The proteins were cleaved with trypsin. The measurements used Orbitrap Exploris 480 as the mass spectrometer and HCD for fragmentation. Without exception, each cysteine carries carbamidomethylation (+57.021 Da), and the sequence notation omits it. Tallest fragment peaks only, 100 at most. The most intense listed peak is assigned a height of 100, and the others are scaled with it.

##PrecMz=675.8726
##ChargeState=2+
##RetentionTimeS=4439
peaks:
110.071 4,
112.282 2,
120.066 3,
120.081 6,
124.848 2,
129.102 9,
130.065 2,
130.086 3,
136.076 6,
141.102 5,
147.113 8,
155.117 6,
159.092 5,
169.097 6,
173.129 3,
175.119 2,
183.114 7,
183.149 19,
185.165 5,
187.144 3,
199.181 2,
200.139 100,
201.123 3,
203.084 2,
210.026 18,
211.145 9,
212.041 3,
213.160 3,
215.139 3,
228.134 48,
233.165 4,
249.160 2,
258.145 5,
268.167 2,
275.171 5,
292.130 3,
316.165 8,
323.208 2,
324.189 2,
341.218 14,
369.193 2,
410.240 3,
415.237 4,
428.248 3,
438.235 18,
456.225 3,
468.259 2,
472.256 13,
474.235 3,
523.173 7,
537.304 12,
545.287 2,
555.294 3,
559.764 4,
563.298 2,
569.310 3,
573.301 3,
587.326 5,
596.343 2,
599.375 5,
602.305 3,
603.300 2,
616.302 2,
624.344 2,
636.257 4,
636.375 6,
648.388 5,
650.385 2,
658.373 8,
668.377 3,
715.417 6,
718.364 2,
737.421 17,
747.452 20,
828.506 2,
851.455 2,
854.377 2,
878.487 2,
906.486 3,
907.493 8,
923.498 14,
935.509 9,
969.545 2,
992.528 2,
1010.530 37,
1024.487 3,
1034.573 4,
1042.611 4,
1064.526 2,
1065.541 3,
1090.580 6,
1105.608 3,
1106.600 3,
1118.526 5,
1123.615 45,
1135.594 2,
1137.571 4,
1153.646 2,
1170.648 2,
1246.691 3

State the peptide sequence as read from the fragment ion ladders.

The 2+ precursor ion, m/z 675.8726, has neutral mass 1349.731 Da.

y ladder as read from the C-terminus, with water plus a proton (19.018) as the base:
y1 147.113: +128.095 = K
y2 275.171: +128.058 = Q
y3 438.235: +163.064 = Y
y4 537.304: +99.069 = V
y5 636.375: +99.071 = V
y6 737.421: +101.046 = T
y7 923.498: +186.077 = W
y8 1010.530: +87.032 = S
y9 1123.615: +113.085 = L/I
Delta (MH+ - last y): 227.12 = a mass that would fit A + R, or L/I + N, or Q + V

b-ion ladder, read starting at the N-terminus, from a single proton (1.007):
b2 228.134: +227.127 = a mass that would fit A + R, or L/I + N, or Q + V
b3 341.218: +113.084 = L/I
b4 428.248: +87.030 = S

These steps get as far as <gap 227.127>LSWTVVYQK, leaving the gaps open. Each L may be isoleucine.

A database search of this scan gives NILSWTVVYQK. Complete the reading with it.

Gap 227.127 -> NI (227.127)
Total: 1349.734 Da calculated, 1349.731 Da from the precursor.

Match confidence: 99%
Fragment ions:
m/z 129.102: y1-H2O+
m/z 130.086: y1-NH3+
m/z 136.076: imm. Y
m/z 147.113: y1+
m/z 159.092: imm. W
m/z 173.129: internal LS-CO
m/z 183.114: internal LS-H2O
m/z 200.139: a2+
m/z 201.123: internal LS
m/z 228.134: b2+
m/z 258.145: y2-NH3+
m/z 275.171: y2+
m/z 292.130: internal YQ
m/z 323.208: b3-H2O+
m/z 324.189: b3-NH3+
m/z 341.218: b3+
m/z 410.240: b4-H2O+
m/z 428.248: b4+
m/z 438.235: y3+
m/z 474.235: internal SWTV
m/z 537.304: y4+
m/z 636.375: y5+
m/z 737.421: y6+
m/z 923.498: y7+
m/z 992.528: y8-H2O+
m/z 1010.530: y8+
m/z 1105.608: y9-H2O+
m/z 1123.615: y9+